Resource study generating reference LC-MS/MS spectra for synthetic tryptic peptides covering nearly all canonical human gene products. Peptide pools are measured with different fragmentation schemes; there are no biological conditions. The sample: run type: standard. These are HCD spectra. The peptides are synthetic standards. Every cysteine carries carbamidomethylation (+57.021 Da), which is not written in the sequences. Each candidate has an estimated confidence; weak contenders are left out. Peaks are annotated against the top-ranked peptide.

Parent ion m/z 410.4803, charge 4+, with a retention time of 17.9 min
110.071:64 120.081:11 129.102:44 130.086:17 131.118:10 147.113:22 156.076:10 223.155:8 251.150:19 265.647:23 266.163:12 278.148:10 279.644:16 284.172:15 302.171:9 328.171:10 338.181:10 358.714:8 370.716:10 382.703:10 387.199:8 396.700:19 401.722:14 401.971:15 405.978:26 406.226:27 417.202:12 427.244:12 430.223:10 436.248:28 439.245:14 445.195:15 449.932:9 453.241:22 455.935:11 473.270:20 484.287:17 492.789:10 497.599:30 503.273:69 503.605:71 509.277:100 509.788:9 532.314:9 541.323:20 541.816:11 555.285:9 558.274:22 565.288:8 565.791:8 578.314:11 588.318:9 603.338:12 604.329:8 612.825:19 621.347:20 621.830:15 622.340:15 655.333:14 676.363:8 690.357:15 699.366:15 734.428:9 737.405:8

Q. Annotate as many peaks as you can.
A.
ion	m/z
y12+++	509.277
imm(H)	110.071
y1-H2O	129.102
y7++	436.248
prec-NH3++++	406.226
prec-H2O++++	405.978
b7++	453.241
y1	147.113
y5	621.347
b10-H2O++	612.825
int. LH	251.150
y4	484.287
y1-NH3	130.086
b4++	279.644
int. CRQ	445.195
y2	284.172
b10++	621.830
b5	655.333
y2-H2O	266.163
y5-H2O	603.338
y7-H2O++	427.244
y11+++	455.935
b9++	578.314
y8++	492.789
int. LHS	338.181
b5++	328.171
b3	430.223
y9-H2O++	532.314
b8++	509.788
y6	734.428
y5-H2O++	302.171
int. LH-CO	223.155
y6-H2O++	358.714

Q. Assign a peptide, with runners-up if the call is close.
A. {"LCRQPLHLHSLHK": 0.99}

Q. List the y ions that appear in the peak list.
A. y1, y2, y4, y5, y6, y7, y8, y11 and y12.